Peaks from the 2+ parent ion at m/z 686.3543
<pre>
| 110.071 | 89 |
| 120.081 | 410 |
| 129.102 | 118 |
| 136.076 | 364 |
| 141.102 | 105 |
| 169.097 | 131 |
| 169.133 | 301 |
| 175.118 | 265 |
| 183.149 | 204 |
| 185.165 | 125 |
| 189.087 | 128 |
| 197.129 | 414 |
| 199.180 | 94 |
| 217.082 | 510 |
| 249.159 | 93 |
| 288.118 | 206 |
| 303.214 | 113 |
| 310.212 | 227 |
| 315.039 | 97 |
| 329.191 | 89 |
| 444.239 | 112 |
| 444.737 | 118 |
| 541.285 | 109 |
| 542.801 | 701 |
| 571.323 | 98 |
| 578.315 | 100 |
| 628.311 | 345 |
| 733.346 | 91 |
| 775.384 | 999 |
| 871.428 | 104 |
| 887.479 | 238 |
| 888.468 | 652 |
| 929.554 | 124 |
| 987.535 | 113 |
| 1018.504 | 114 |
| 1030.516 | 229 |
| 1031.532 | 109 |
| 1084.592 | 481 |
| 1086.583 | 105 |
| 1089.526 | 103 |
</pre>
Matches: {"SQ[Deamidated]APVIFSHSAAR": "near certain"}
Theoretical neutral mass: 1370.6943 Da | Error: -0.2 ppm | Cleavages seen: 8 of 12
Ion assignments:
<pre>
| 110.071 | 89 | (Imm-H)
| 120.081 | 410 | (Imm-F)
| 129.102 | 118 | (none)
| 136.076 | 364 | (none)
| 141.102 | 105 | (AP-CO internal)
| 169.097 | 131 | (AP internal)
| 169.133 | 301 | (PV-CO internal)
| 175.118 | 265 | (y1)
| 183.149 | 204 | (none)
| 185.165 | 125 | (none)
| 189.087 | 128 | (a2)
| 197.129 | 414 | (PV internal)
| 199.180 | 94 | (none)
| 217.082 | 510 | (b2)
| 249.159 | 93 | (none)
| 288.118 | 206 | (b3)
| 303.214 | 113 | (none)
| 310.212 | 227 | (PVI internal)
| 315.039 | 97 | (none)
| 329.191 | 89 | (none)
| 444.239 | 112 | (none)
| 444.737 | 118 | (y8++)
| 541.285 | 109 | (y5)
| 542.801 | 701 | (y10++)
| 571.323 | 98 | (none)
| 578.315 | 100 | (y11++)
| 628.311 | 345 | (y6)
| 733.346 | 91 | (none)
| 775.384 | 999 | (y7)
| 871.428 | 104 | (none)
| 887.479 | 238 | (none)
| 888.468 | 652 | (y8)
| 929.554 | 124 | (none)
| 987.535 | 113 | (y9)
| 1018.504 | 114 | (none)
| 1030.516 | 229 | (none)
| 1031.532 | 109 | (none)
| 1084.592 | 481 | (y10)
| 1086.583 | 105 | (none)
| 1089.526 | 103 | (none)
</pre>

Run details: Source organism: Homo sapiens. The experiment used HCD for fragmentation.